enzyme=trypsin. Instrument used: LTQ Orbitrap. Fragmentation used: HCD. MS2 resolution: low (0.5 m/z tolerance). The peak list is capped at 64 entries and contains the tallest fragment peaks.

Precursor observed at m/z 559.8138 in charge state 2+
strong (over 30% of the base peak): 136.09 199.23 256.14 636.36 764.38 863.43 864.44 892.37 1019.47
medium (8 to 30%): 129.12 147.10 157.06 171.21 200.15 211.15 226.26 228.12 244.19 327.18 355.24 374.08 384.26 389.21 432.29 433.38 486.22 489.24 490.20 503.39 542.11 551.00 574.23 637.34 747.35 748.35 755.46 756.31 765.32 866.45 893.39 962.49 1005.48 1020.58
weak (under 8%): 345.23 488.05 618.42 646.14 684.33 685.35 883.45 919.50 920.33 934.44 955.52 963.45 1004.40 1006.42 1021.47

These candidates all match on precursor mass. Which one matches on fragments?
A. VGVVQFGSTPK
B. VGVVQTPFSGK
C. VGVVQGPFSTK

Best fit: A

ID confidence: near certain, 99%
Matched peaks: 147.10 [y1], 244.19 [y2], 345.23 [y3], 432.29 [y4], 489.24 [y5], 636.36 [y6], 764.38 [y7], 863.43 [y8], 962.49 [y9], 1019.47 [y10], 157.06 [b2], 256.14 [b3], 355.24 [b4], 618.42 [y6-H2O], 747.35 [y7-NH3], 756.31 [b8-H2O], 955.52 [b10-NH3], 228.12 [a3], 129.12 [a2 or y1-H2O], 327.18 [a4 or y3-H2O], 551.00 [precursor-H2O^2], 490.20 [y5+i], 637.34 [y6+i], 748.35 [y7-NH3+i], 765.32 [y7+i], 864.44 [y8+i], 963.45 [y9+i], 1020.58 [y10+i]